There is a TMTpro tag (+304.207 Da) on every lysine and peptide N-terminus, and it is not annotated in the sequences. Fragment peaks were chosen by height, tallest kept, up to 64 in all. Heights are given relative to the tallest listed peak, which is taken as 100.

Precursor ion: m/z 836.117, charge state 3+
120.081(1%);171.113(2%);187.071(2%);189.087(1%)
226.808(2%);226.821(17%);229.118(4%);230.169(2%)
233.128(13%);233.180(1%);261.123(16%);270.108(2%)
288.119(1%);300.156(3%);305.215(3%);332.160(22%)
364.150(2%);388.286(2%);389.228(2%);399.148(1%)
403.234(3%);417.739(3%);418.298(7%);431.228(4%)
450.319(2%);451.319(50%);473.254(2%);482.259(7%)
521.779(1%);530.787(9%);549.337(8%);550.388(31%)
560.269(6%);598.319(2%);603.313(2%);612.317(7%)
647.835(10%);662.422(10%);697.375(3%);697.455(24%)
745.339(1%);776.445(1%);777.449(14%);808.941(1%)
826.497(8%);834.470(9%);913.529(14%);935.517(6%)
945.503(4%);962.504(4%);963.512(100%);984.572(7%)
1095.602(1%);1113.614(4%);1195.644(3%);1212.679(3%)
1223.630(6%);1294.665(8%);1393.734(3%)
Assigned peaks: 451.319 (y1), 550.388 (y2), 697.455 (y3), 826.497 (y4), 913.529 (y5), 984.572 (y6), 1113.614 (y7), 1212.679 (y8), 418.298 (b1), 549.337 (b2), 662.422 (b3), 777.449 (b4), 834.470 (b5), 963.512 (b6), 1223.630 (b8), 1294.665 (b9), 1393.734 (b10), 1095.602 (y7-18), 1195.644 (y8-17), 945.503 (b6-18), 935.517 (a6), 171.113 (internal AV), 187.071 (internal GE), 229.118 (internal LD), 233.128 (internal PY-28), 261.123 (internal PY), 270.108 (internal EAS-18), 288.119 (internal EAS), 300.156 (internal AVE), 332.160 (internal PYA), 364.150 (internal SEF), 399.148 (internal DGEP), 431.228 (internal PYAV), 560.269 (internal PYAVE), 120.081 (imm F), 305.215 (cleaved tag)
Proposed peptide: IMLDGEPYAVEASEFVK (99%)
Chemical formula: C102[13C]14H182N20[15N]4O34S
Bond coverage: 15 of 16
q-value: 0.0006
Measured neutral mass: 2505.329 Da
Stretches of unproven order: P7-Y8

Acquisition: For digestion, trypsin was used. What were the spectra measured on? Orbitrap Fusion Lumos.